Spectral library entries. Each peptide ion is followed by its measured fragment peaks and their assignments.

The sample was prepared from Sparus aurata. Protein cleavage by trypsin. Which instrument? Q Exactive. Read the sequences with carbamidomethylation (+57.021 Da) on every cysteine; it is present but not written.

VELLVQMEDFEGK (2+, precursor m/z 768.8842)
1) 107.3745=6
2) 120.0807=8 [imm F]
3) 129.1020=18 [y(1)-H2O]
4) 132.0765=8
5) 136.0753=6
6) 147.1125=14 [y(1)]
7) 196.4407=7
8) 199.1800=25 [int LL-CO]
9) 201.1227=27 [a(2)]
10) 204.1336=7 [y(2)]
11) 213.1593=7 [int LV]
12) 227.1748=27 [int LL]
13) 228.1339=7 [int VQ]
14) 229.1177=100 [b(2)]
15) 243.1081=9
16) 243.1340=10 [int EL]
17) 260.1967=9
18) 341.2177=7 [int LVQ]
19) 342.2010=62 [b(3)]
20) 356.2172=8 [int ELL]
21) 441.2686=8
22) 455.2862=14 [b(4)]
23) 456.3172=21
24) 480.2441=17 [y(4)]
25) 595.2696=11 [y(5)]
26) 610.2630=10
27) 643.3968=9
28) 724.3105=12 [y(6)]
29) 806.4581=7
30) 816.4934=6
31) 855.3503=22 [y(7)]
32) 965.3939=10 [y(8)-H2O]
33) 966.3822=28 [y(8)-NH3]
34) 983.4107=26 [y(8)]
35) 1020.5168=7
36) 1066.5701=17
37) 1082.4807=30 [y(9)]
38) 1195.5601=15 [y(10)]
39) 1308.6436=8 [y(11)]
40) 1319.5249=7
Chance of being right: 99%

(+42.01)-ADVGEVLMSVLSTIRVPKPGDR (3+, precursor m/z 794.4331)
1) 175.1182=41 [y(1)]
2) 183.1484=8
3) 185.1279=5
4) 185.1638=11 [int VL-CO]
5) 187.1069=17 [int SV]
6) 199.1797=12
7) 201.1223=11 [int LS]
8) 211.1428=7
9) 213.1587=8 [int VL]
10) 229.0809=20 [b(2)]
11) 229.1171=6 [int EV]
12) 286.1383=16 [int VGE]
13) 300.1539=34 [a(3)]
14) 328.1487=49 [b(3)]
15) 385.1695=35 [b(4)]
16) 401.1653=6 [int DVGE]
17) 491.7593=6
18) 514.2115=36 [b(5)]
19) 562.2963=6
20) 575.3499=10
21) 598.3165=7
22) 613.2783=14 [b(6)]
23) 613.3523=8 [y(11)^2]
24) 646.3840=15
25) 669.3616=11 [y(6)]
26) 669.8943=10 [y(12)^2]
27) 719.4271=9 [y(13)^2]
28) 762.9425=30 [y(14)^2]
29) 819.4530=6 [y(15)-H2O^2]
30) 828.4619=49 [y(15)^2]
31) 874.4963=6
32) 876.0007=7 [y(16)-H2O^2]
33) 876.5005=9 [y(16)-H2O^2 M+1]
34) 885.0042=72 [y(16)^2]
35) 934.5368=50 [y(17)^2]
36) 999.0601=24 [y(18)^2]
37) 1018.5617=14 [y(19)-H2O^2]
38) 1027.5699=100 [y(19)^2]
39) 1077.1010=8 [y(20)^2]
40) 1880.0201=6
Chance of being right: 99%

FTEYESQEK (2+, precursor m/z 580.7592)
1) 84.0449=11 [imm E-H2O]
2) 84.0813=18 [imm K-NH3]
3) 86.0969=15
4) 92.6534=7
5) 101.0712=7 [imm Q]
6) 102.0552=13 [imm E]
7) 110.0715=18
8) 120.0809=100 [imm F]
9) 129.1022=16 [y(1)-H2O]
10) 130.0863=9 [y(1)-NH3]
11) 136.0755=13 [imm Y]
12) 147.1126=15 [y(1)]
13) 166.0608=7
14) 175.1187=4
15) 176.1068=46
16) 186.0912=4
17) 199.1800=8
18) 203.1024=6 [int TE-CO]
19) 213.0864=6 [int TE-H2O]
20) 216.0977=7 [int SQ]
21) 221.1281=38 [a(2)]
22) 231.0974=8 [int TE]
23) 231.1123=26 [b(2)-H2O]
24) 247.1076=4
25) 249.1230=9 [b(2)]
26) 251.1501=11
27) 258.1445=7 [y(2)-H2O]
28) 276.1549=7 [y(2)]
29) 360.1544=7 [b(3)-H2O]
30) 386.2032=5 [y(3)-H2O]
31) 387.1866=6 [y(3)-NH3]
32) 404.2140=6 [y(3)]
33) 491.2454=21 [y(4)]
34) 602.2750=6 [y(5)-H2O]
35) 620.2881=10 [y(5)]
36) 783.3509=21 [y(6)]
37) 894.3813=6 [y(7)-H2O]
38) 912.3915=16 [y(7)]
39) 933.4627=4
40) 1013.4364=7 [y(8)]
Chance of being right: 99%